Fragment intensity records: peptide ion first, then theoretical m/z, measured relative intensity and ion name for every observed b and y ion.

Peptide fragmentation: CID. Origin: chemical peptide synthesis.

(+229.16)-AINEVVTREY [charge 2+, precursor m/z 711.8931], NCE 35
301.207 42 b1
414.291 30 b2
448.230 22 y7++
467.225 10 y3
528.334 24 b3
556.835 100 b8++
568.273 18 y4
621.356 66 b9++
657.377 98 b4
667.341 38 y5
756.445 100 b5
766.409 68 y6
855.514 94 b6
895.452 18 y7
956.561 28 b7
1009.495 58 y8
1122.579 52 y9

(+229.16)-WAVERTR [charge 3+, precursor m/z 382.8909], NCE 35
175.119 24 y1
216.638 30 y3++
276.167 11 y2
281.159 4 y4++
330.693 6 y5++
366.212 21 y6++
416.250 16 b1
432.268 4 y3
436.253 20 b5++
487.287 100 b2
561.310 3 y4
586.355 15 b3
660.379 1 y5
715.398 12 b4
731.416 2 y6

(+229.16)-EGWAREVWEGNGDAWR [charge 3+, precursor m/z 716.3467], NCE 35
359.213 2 b1
361.198 1 y2
415.230 4 b5++
416.234 3 b2
432.235 29 y3
479.751 4 b6++
529.285 5 b7++
545.739 1 y9++
602.314 4 b3
604.284 2 y5
622.325 4 b8++
659.794 2 y11++
673.351 7 b4
686.846 23 b9++
737.845 1 y12++
772.378 5 b11++
773.363 3 y13++
775.348 14 y7
800.889 4 b12++
829.452 1 b5
858.402 100 b13++
866.403 2 y14++
893.921 19 b14++
894.914 16 y15++
904.391 7 y8
958.494 1 b6
986.961 8 b15++
1057.563 2 b7
1090.470 5 y9
1189.538 2 y10
1318.581 2 y11

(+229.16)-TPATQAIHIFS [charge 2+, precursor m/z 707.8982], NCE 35
331.218 2 b1
503.261 8 y4
525.301 100 b8++
581.843 78 b9++
616.345 1 y5
655.377 44 b10++
687.382 1 y6
728.414 2 b5
799.451 11 b6
912.535 43 b7
1049.594 3 b8
1084.579 3 y10